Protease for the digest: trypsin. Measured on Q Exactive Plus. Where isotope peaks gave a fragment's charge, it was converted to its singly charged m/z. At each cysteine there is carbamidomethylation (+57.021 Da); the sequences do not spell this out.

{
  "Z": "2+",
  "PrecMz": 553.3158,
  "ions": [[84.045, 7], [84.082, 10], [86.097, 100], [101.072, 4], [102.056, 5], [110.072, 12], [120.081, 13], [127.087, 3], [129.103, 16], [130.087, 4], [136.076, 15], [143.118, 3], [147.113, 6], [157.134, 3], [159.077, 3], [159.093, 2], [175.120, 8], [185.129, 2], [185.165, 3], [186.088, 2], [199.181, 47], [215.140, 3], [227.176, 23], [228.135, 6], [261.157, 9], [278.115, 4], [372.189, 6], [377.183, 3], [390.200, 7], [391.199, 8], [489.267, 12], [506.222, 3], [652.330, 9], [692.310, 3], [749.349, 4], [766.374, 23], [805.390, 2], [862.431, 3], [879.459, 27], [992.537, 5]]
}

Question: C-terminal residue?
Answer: K (lysine).

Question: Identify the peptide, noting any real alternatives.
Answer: LLINYVENK (99%)

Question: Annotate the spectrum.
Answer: {"84.045": "Imm-E-H2O", "84.082": "Imm-K-NH3", "86.097": "Imm-L/I", "102.056": "Imm-E", "129.103": "y1-H2O", "130.087": "y1-NH3", "136.076": "Imm-Y", "147.113": "y1", "199.181": "a2", "227.176": "b2", "228.135": "IN internal", "261.157": "y2", "278.115": "NY internal", "372.189": "y3-H2O", "377.183": "NYV internal", "390.200": "y3", "391.199": "INY internal", "489.267": "y4", "506.222": "NYVE internal", "652.330": "y5", "749.349": "y6-NH3", "766.374": "y6", "862.431": "y7-NH3", "879.459": "y7", "992.537": "y8"}

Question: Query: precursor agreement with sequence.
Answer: Error in ppm: -0.8 (calculated m/z 553.3162).